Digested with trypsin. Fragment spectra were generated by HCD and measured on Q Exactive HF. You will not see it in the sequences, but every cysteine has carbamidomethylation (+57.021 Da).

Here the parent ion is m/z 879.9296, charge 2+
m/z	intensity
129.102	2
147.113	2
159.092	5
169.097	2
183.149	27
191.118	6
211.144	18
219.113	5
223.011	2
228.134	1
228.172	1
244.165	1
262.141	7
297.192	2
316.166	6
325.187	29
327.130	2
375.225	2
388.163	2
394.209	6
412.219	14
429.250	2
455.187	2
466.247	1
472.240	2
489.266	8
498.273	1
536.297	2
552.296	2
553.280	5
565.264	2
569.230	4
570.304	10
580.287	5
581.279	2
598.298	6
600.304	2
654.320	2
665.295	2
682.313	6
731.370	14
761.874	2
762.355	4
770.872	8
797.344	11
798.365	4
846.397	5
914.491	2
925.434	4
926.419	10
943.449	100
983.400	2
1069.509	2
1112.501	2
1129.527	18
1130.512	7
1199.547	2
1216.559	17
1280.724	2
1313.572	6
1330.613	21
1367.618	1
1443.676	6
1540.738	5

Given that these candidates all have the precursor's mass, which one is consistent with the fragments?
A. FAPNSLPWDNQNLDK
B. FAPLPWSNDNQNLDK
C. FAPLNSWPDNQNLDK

C. Number of matched b and y ions: 13 for A, 13 for B and 17 for C.

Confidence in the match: 99%
Fragment annotation:
129.102,y1-H2O+
147.113,y1+
159.092,imm W
169.097,int AP
183.149,int PL-CO
191.118,a2+
211.144,int PL
219.113,b2+
228.134,int LN
262.141,y2+
316.166,b3+
325.187,int PLN
327.130,int PDN
375.225,y3+
388.163,int NSW
412.219,int PLNS
429.250,b4+
455.187,int PDNQ
472.240,y4-NH3+
489.266,y4+
565.264,y9++
569.230,int PDNQN
598.298,int PLNSW
600.304,y5-NH3+
682.313,int PDNQNL
731.370,y6+
761.874,y13-H2O++
762.355,y13-NH3++
770.872,y13++
846.397,y7+
925.434,y8-H2O+
926.419,y8-NH3+
943.449,y8+
1112.501,y9-NH3+
1129.527,y9+
1199.547,y10-NH3+
1216.559,y10+
1313.572,y11-NH3+
1330.613,y11+
1367.618,b12-NH3+
1443.676,y12+
1540.738,y13+